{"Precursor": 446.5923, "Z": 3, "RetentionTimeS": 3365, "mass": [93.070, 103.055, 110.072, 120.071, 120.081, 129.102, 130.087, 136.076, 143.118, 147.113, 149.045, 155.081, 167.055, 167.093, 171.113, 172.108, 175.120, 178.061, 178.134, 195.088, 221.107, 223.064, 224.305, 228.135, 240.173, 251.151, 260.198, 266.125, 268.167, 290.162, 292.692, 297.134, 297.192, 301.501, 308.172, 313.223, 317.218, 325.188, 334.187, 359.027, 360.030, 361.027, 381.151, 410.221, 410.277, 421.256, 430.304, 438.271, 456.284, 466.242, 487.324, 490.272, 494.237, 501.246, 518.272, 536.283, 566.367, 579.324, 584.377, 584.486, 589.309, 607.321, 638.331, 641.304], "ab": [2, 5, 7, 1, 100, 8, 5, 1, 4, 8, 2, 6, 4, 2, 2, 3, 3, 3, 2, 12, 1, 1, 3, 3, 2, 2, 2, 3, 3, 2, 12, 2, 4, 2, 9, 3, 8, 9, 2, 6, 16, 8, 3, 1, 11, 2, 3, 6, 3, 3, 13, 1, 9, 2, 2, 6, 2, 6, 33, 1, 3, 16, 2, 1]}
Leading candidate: GHLLDAFPGLGLK (prob. 0.99)
Modified residues: none | Formula: C63H100N16O16 | Error: +3.5 ppm | Explained intensity: 71% | Cleavages seen: 11 of 12 | Protein match: DUF4865 family protein (OGH68_04130, A0ABY6I4Q5) | Residues the ladder does not order: G1-H2
Labelled peaks:
147.113 y1
260.198 y2
317.218 y3
430.304 y4
487.324 y5
584.377 y6
292.692 y6²⁺
195.088 b2
308.172 b3
421.256 b4
536.283 b5
607.321 b6
129.102 y1-H2O
130.087 y1-NH3
290.162 b3-H2O
518.272 b5-H2O
589.309 b6-H2O
167.093 a2
579.324 a6
143.118 internal GL-CO
155.081 internal PG
171.113 internal GL
228.135 internal GLG
251.151 internal HL
268.167 internal PGL
325.188 internal PGLG
438.271 internal PGLGL
110.072 imm H
120.081 imm F

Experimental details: The sample was sourced from Streptomyces peucetius subsp. caesius. Cleavage enzyme: trypsin. Acquisition: HCD on Q Exactive HF.